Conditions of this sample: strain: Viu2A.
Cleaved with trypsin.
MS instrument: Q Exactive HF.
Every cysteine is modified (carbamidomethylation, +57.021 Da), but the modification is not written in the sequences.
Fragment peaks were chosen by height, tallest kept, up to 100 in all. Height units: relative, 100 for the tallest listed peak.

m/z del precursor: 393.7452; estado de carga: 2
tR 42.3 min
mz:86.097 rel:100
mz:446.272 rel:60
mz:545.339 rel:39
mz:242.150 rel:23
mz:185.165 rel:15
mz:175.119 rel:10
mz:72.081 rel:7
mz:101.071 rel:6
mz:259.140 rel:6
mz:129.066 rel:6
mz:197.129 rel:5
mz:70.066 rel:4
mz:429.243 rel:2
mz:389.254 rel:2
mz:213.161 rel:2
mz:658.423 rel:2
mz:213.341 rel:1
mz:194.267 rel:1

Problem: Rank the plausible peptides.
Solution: GAIVGLTR, 99%

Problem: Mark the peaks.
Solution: 72.081 (immonium V), 86.097 (immonium L/I), 101.071 (a2), 129.066 (b2), 175.119 (y1), 185.165 (internal IV-CO), 213.161 (internal IV), 242.150 (b3), 259.140 (y2-NH3), 389.254 (y3), 429.243 (y4-NH3), 446.272 (y4), 545.339 (y5), 658.423 (y6)

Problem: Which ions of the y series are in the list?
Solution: y1, y3, y4, y5 and y6.

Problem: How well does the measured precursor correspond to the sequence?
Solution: Error in ppm: -0.1 (calculated m/z 393.7452).

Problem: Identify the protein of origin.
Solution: Glycerol kinase GlpK (glpK, A0ACD4B1M4, Microbacterium maritypicum), residues 364 to 371.